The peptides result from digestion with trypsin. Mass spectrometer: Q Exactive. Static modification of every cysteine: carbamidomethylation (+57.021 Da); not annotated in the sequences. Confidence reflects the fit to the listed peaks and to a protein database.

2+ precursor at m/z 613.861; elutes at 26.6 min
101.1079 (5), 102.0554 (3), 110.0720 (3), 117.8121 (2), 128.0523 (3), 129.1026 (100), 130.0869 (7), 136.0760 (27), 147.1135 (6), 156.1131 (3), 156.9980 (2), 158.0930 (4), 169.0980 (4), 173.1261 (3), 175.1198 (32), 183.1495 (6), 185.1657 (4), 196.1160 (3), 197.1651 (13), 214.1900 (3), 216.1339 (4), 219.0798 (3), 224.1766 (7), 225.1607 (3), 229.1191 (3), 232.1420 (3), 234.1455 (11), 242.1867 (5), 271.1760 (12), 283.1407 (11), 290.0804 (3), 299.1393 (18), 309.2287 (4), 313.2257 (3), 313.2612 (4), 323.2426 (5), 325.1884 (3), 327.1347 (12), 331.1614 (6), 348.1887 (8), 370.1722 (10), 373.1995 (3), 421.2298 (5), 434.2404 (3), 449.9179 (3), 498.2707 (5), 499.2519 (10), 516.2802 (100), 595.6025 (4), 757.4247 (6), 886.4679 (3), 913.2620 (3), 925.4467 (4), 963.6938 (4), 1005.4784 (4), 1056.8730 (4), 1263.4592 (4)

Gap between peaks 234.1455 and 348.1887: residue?
It works out to 114.0432, which fits asparagine (N) (residue mass 114.0429).

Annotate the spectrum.
101.1079 a1, 102.0554 E immonium, 129.1026 y1-H2O, 130.0869 y1-NH3, 147.1135 y1, 214.1900 a2, 216.1339 y2-H2O, 224.1766 b2-H2O, 225.1607 b2-NH3, 234.1455 y2, 242.1867 b2, 283.1407 internal-PAN, 313.2612 a3, 323.2426 b3-H2O, 331.1614 y3-NH3, 348.1887 y3, 370.1722 internal-PANS, 498.2707 y5-H2O, 499.2519 y5-NH3, 516.2802 y5, 757.4247 y8, 886.4679 y9

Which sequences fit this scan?
  KLVEAGIPANSK [very strong]

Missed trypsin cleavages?
It contains 1, located after K1.

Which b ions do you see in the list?
b2.